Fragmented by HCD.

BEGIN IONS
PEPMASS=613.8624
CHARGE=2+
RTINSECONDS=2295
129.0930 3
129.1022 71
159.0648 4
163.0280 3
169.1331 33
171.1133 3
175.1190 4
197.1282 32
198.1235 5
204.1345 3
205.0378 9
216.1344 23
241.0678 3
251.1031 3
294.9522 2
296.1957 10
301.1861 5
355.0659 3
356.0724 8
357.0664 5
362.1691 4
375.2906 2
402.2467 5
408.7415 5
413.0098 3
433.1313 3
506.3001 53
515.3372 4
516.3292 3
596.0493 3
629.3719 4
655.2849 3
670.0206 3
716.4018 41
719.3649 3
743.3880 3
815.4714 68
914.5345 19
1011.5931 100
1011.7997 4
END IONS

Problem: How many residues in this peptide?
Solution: 11 residues long.

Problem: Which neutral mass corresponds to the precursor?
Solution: By the relation M = (m/z − 1.00728) × 2, M is 1225.710 Da.

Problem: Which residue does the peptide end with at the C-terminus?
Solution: The residue is arginine (R).

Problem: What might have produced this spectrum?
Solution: SKPVVSNILNR, 99%

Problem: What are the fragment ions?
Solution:
169.13 int PV-CO
175.12 y1
197.13 int PV
198.12 b2-H2O
216.13 b2
296.20 int PVV
402.25 y3
506.30 y9++
629.37 y5
716.40 y6
815.47 y7
914.53 y8
1011.59 y9